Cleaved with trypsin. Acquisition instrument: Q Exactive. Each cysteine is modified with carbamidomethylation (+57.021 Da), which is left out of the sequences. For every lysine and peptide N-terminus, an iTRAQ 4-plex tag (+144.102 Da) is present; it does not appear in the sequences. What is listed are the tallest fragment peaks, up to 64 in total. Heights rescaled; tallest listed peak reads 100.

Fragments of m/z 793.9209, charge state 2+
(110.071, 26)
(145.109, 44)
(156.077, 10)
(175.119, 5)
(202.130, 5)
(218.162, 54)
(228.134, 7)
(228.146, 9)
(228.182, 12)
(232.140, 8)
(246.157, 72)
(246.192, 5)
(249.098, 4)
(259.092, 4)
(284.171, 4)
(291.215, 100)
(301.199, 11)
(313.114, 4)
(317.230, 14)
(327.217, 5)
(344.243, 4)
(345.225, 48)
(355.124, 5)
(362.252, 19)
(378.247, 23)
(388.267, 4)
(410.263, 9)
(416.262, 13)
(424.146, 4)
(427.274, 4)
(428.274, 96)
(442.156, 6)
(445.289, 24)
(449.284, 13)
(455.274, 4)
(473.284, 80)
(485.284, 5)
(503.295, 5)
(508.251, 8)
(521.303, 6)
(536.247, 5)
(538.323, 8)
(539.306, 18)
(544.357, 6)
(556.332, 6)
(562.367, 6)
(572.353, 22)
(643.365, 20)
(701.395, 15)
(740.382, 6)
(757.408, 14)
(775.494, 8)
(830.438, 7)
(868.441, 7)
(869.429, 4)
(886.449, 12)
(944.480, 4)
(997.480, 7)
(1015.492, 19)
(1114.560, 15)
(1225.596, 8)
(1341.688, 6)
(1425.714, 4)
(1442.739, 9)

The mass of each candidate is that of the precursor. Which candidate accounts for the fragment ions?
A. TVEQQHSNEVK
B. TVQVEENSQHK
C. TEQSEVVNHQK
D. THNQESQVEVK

Answer: B

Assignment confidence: firm
Peaks accounted for:
291.215  y1
428.274  y2
556.332  y3
643.365  y4
757.408  y5
886.449  y6
1015.492  y7
508.251  y7²⁺
1114.560  y8
1341.688  y10
246.157  b1
345.225  b2
473.284  b3
572.353  b4
701.395  b5
830.438  b6
944.480  b7
410.263  y2-H2O
538.323  y3-H2O
539.306  y3-NH3
740.382  y5-NH3
868.441  y6-H2O
869.429  y6-NH3
997.480  y7-H2O
1225.596  y9-NH3
327.217  b2-H2O
455.274  b3-H2O
218.162  a1
317.230  a2
445.289  a3
544.357  a4
228.134  int(VQ)
259.092  int(EE)
110.071  imm. H
145.109  intact tag